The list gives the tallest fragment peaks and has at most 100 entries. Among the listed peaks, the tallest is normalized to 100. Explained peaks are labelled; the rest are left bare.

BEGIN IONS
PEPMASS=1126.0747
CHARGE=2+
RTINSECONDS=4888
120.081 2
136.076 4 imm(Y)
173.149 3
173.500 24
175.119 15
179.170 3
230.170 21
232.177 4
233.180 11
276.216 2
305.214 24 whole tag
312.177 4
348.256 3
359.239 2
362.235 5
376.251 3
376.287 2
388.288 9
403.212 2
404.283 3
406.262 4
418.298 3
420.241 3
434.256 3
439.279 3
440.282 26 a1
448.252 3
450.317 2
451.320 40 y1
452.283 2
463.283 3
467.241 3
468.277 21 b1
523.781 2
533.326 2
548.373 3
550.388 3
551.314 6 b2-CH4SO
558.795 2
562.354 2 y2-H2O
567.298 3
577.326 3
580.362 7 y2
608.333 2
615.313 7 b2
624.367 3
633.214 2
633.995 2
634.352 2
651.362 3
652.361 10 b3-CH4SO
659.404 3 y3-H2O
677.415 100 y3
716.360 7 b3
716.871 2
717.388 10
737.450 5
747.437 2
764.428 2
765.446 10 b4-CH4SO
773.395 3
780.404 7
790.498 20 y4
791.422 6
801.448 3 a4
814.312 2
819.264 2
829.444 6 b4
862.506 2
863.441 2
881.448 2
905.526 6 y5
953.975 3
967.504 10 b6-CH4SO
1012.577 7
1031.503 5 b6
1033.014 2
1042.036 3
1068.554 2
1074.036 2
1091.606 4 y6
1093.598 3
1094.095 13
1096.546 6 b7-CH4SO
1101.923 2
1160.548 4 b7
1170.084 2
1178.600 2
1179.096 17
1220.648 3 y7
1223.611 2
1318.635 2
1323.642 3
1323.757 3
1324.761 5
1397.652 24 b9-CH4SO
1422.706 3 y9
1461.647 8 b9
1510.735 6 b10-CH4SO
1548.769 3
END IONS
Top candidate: (tmtpro)-YM(ox)TISDEWDIPEK(tmtpro)
Confidence in the match: 0.99
Elemental formula: C89[13C]14H157N17[15N]4O32S | Monoisotopic mass: 2250.1375 Da | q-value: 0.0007 | Source protein: Eukaryotic translation initiation factor 3 subunit B (Eif3b, Q4G061) | Residues: 255-267 | Organism: Rattus norvegicus | Observed mass: 2250.135 Da

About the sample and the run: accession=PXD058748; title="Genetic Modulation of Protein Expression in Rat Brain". Sample organism: Rattus norvegicus. Sample conditions: material: whole brain. Protein digestion was performed with trypsin. Tandem mass spectra were obtained on Orbitrap Fusion by means of HCD fragmentation.